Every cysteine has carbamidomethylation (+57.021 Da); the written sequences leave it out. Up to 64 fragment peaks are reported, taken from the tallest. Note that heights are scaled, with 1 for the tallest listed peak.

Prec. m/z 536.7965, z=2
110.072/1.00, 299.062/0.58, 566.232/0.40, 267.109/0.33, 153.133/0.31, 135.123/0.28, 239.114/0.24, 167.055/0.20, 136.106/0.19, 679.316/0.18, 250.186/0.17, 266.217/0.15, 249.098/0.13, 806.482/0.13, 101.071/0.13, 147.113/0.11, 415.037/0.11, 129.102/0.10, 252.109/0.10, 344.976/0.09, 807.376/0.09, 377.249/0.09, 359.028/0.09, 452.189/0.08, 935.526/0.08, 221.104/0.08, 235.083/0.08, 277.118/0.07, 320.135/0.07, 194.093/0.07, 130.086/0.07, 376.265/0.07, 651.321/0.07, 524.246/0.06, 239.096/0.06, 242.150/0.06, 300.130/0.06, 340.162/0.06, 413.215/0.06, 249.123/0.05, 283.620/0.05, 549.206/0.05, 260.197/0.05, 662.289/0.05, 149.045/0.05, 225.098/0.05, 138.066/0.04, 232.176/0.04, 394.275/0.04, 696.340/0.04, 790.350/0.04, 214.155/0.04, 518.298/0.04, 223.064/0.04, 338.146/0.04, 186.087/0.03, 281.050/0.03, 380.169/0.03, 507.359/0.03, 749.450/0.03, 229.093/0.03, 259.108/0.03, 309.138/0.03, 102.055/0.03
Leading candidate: HEANNLQLK(+6)
ID confidence: confident
Lower-ranked matches: nothing close
PTMs: a heavy SILAC label on K9 | Molecular formula: C39[13C]6H75N15O15 | Monoisotopic mass: 1071.5768 Da | Share of listed intensity explained: 64% | Protein: Stress-induced-phosphoprotein 1 (Stip1, Q60864) | Location: 101-109 | Measured neutral mass: 1071.578 Da
Explained peaks:
110.072/1.00 = imm. H, 299.062/0.58 = ?, 566.232/0.40 = b5, 267.109/0.33 = b2, 153.133/0.31 = y1, 135.123/0.28 = y1-H2O, 239.114/0.24 = a2, 167.055/0.20 = ?, 136.106/0.19 = y1-NH3, 679.316/0.18 = b6, 250.186/0.17 = ?, 266.217/0.15 = y2, 249.098/0.13 = b2-H2O, 806.482/0.13 = y7, 101.071/0.13 = imm. Q, 147.113/0.11 = ?, 415.037/0.11 = ?, 129.102/0.10 = ?, 252.109/0.10 = ?, 344.976/0.09 = ?, 807.376/0.09 = b7, 377.249/0.09 = y3-NH3, 359.028/0.09 = ?, 452.189/0.08 = b4, 935.526/0.08 = y8, 221.104/0.08 = ?, 235.083/0.08 = ?, 277.118/0.07 = ?, 320.135/0.07 = b3-H2O, 194.093/0.07 = ?, 130.086/0.07 = ?, 376.265/0.07 = y3-H2O, 651.321/0.07 = a6, 524.246/0.06 = ?, 239.096/0.06 = ?, 242.150/0.06 = int. LQ, 300.130/0.06 = int. ANN, 340.162/0.06 = b6^2, 413.215/0.06 = int. ANNL, 249.123/0.05 = ?, 283.620/0.05 = b5^2, 549.206/0.05 = b5-NH3, 260.197/0.05 = ?, 662.289/0.05 = b6-NH3, 149.045/0.05 = ?, 225.098/0.05 = ?, 138.066/0.04 = ?, 232.176/0.04 = ?, 394.275/0.04 = y3, 696.340/0.04 = ?, 790.350/0.04 = b7-NH3, 214.155/0.04 = int. LQ-CO, 518.298/0.04 = ?, 223.064/0.04 = ?, 338.146/0.04 = b3, 186.087/0.03 = int. AN, 281.050/0.03 = ?, 380.169/0.03 = ?, 507.359/0.03 = y4, 749.450/0.03 = ?, 229.093/0.03 = int. NN, 259.108/0.03 = ?, 309.138/0.03 = ?, 102.055/0.03 = imm. E

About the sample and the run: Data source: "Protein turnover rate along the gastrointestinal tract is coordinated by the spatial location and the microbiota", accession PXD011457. Species of origin: Mus musculus. Recorded for this sample: treatment: germ-free. Peptides were produced with trypsin as the protease. The spectra were recorded with HCD fragmentation.